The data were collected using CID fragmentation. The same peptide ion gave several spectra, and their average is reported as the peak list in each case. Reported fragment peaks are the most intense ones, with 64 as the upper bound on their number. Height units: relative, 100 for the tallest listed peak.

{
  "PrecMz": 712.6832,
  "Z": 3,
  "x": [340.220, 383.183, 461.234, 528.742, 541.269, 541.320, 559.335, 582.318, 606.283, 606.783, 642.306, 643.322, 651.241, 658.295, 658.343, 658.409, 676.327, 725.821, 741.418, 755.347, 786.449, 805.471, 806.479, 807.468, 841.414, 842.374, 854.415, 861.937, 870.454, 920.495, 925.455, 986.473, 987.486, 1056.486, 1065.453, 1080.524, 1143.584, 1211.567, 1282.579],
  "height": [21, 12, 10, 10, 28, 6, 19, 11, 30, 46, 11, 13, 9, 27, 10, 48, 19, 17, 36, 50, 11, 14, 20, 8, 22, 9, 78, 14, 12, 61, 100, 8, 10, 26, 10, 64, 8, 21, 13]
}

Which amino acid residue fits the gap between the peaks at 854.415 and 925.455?
The two peaks differ by 71.040; this matches alanine (A), residue mass 71.037.

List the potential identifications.
DDIAKDPVAMC[+57.0215]DFVEALVK
ID confidence: very high, 99%

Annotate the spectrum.
383.183 is internal DPVA; 528.742 is b10 2+; 541.320 is y5-H2O; 559.335 is y5; 606.283 is y10 2+; 658.295 is b6; 658.409 is y6; 755.347 is b7; 805.471 is y7; 854.415 is b8; 920.495 is y8; 925.455 is b9; 1056.486 is b10; 1080.524 is y9; 1211.567 is y10; 1282.579 is y11

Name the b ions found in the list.
b6, b7, b8, b9 and b10.

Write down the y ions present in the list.
y5, y6, y7, y8, y9, y10 and y11.

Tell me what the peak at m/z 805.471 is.
For m/z 805.471, the assignment is y7: the last 7 residues (FVEALVK), charge 1+.

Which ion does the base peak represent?
The peak at m/z 925.455 is b9: the first 9 residues (DDIAKDPVA), charge 1+.